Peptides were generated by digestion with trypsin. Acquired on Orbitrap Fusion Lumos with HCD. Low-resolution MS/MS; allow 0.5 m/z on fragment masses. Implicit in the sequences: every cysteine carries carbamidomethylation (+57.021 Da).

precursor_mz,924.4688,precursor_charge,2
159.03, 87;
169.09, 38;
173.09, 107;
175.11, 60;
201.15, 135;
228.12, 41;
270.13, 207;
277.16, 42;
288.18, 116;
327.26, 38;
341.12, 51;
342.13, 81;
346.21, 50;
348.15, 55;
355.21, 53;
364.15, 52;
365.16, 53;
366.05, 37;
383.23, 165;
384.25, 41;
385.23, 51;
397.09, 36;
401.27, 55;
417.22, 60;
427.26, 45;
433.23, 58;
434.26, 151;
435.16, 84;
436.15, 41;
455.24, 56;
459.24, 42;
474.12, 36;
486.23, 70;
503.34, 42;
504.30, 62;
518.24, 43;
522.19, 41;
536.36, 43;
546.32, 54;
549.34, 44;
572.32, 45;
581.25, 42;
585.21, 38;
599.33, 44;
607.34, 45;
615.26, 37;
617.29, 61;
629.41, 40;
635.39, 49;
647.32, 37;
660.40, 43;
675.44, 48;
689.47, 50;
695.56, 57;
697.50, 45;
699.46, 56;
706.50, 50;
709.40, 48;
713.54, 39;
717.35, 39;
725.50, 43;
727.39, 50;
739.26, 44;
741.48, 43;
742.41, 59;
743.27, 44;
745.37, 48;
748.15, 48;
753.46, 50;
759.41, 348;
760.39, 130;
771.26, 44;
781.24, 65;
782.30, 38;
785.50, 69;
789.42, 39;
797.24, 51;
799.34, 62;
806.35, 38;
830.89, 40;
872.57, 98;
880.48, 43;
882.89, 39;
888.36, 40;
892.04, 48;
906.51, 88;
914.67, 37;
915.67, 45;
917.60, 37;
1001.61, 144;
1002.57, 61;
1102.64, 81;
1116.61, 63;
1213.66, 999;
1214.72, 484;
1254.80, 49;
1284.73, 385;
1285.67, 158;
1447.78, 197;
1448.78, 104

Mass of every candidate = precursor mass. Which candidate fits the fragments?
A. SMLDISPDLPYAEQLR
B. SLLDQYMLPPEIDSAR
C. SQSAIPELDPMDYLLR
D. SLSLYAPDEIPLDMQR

SLSLYAPDEIPLDMQR, labeled D.

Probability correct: 0.99
Peak annotations: 175.11 is y1 | 434.26 is y3 | 549.34 is y4 | 759.41 is y6 | 872.57 is y7 | 1001.61 is y8 | 1116.61 is y9 | 1213.66 is y10 | 1284.73 is y11 | 1447.78 is y12 | 201.15 is b2 | 288.18 is b3 | 401.27 is b4 | 635.39 is b6 | 417.22 is y3-NH3 | 741.48 is y6-H2O | 742.41 is y6-NH3 | 270.13 is b3-H2O | 383.23 is b4-H2O | 546.32 is b5-H2O | 173.09 is a2 | 536.36 is a5 | 384.25 is b4-H2O M+1 | 760.39 is y6 M+1 | 1002.57 is y8 M+1 | 1214.72 is y10 M+1 | 1285.67 is y11 M+1 | 1448.78 is y12 M+1